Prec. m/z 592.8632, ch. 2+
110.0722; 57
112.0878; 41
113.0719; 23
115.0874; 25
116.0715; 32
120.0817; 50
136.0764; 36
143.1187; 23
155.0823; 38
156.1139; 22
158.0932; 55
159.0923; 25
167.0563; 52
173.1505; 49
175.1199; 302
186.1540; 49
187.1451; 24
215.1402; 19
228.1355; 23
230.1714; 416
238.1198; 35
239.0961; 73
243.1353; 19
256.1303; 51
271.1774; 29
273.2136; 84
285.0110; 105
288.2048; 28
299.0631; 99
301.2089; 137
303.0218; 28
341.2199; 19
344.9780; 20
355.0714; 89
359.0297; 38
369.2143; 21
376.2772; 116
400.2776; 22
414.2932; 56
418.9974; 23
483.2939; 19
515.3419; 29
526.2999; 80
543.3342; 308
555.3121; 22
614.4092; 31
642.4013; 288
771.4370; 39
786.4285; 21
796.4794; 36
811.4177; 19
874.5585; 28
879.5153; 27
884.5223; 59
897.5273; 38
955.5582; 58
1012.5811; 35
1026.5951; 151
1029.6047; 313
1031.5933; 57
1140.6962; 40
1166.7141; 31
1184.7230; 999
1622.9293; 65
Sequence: (+229.16)-ALLDPGTLR (60%); (+229.16)-ALEVPGTIR (25%)
Measured neutral mass: 1183.712 Da
Marked peaks (top candidate): precursor (1184.7230) | whole tag (230.1714) | y1 (175.1199) | b4 (642.4013) | b1 (301.2089) | a1 (273.2136) | y5-NH3 (526.2999) | y8 (884.5223) | b2 (414.2932) | y1-NH3 (158.0932) | int(PGT) (256.1303) | imm. R-NH3 (112.0878) | y7 (771.4370) | b7 (897.5273) | b6 (796.4794) | int(PGT-H2O) (238.1198) | a4 (614.4092) | y2-NH3 (271.1774) | y2 (288.2048) | b7-H2O (879.5153) | int(PGTL) (369.2143)

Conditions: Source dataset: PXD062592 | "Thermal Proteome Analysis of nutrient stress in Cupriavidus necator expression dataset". Organism: Cupriavidus necator H16. Recorded for this sample: strain: H16; material: cells. Digestion was done with trypsin. The instrument in this experiment was Q Exactive. Fragment peaks have been charge-reduced to 1+ wherever their charge could be determined.